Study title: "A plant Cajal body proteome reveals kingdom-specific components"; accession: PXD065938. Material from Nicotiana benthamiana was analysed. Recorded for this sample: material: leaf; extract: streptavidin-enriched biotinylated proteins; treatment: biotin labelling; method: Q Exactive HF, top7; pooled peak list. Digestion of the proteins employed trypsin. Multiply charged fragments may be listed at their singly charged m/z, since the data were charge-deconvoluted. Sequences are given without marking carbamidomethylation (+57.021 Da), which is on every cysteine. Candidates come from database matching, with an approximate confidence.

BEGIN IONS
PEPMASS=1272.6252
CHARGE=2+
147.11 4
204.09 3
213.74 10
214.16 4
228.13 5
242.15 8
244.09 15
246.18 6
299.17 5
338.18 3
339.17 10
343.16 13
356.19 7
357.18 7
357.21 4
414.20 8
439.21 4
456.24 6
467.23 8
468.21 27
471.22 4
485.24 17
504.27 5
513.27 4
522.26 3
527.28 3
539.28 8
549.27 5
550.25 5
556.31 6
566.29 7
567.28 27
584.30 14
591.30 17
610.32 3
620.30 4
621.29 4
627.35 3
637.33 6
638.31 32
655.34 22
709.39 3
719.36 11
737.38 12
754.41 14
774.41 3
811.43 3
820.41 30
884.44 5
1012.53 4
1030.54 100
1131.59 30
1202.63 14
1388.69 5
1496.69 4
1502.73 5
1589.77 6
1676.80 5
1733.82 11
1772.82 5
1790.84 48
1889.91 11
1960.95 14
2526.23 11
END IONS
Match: QLNEVAVGGSSNDAATPITQSEEVK
Reliability: 99%
Lower-ranked matches: none in contention
Molecular formula: C105H174N30O43; Calculated mass: 2543.2351 Da; Precursor mass error: +0.3 ppm; Explained intensity: 88%; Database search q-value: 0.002; Precursor neutral mass: 2543.236 Da; Cleavage: one end was not made by the enzyme; Residues the ladder does not order: Q1-L2, P17-I18
Labelled peaks:
| m/z | ion |
|---|---|
| 147.11 | y1 |
| 246.18 | y2 |
| 504.27 | y4 |
| 591.30 | y5 |
| 719.36 | y6 |
| 820.41 | y7 |
| 1030.54 | y9 |
| 1131.59 | y10 |
| 1202.63 | y11 |
| 637.33 | y12^2+ |
| 1388.69 | y13 |
| 1502.73 | y14 |
| 1589.77 | y15 |
| 1676.80 | y16 |
| 1733.82 | y17 |
| 1790.84 | y18 |
| 1889.91 | y19 |
| 1960.95 | y20 |
| 242.15 | b2 |
| 356.19 | b3 |
| 485.24 | b4 |
| 584.30 | b5 |
| 655.34 | b6 |
| 754.41 | b7 |
| 811.43 | b8 |
| 357.21 | y3-H2O |
| 1012.53 | y9-H2O |
| 1772.82 | y18-H2O |
| 338.18 | b3-H2O |
| 339.17 | b3-NH3 |
| 467.23 | b4-H2O |
| 468.21 | b4-NH3 |
| 566.29 | b5-H2O |
| 567.28 | b5-NH3 |
| 638.31 | b6-NH3 |
| 737.38 | b7-NH3 |
| 1496.69 | b16-H2O |
| 214.16 | a2 |
| 556.31 | a5 |
| 627.35 | a6 |
| 228.13 | internal LN |
| 244.09 | internal NE |
| 343.16 | internal NEV |
| 357.18 | internal LNE |
| 414.20 | internal NEVA |
| 456.24 | internal LNEV |
| 527.28 | internal PITQS |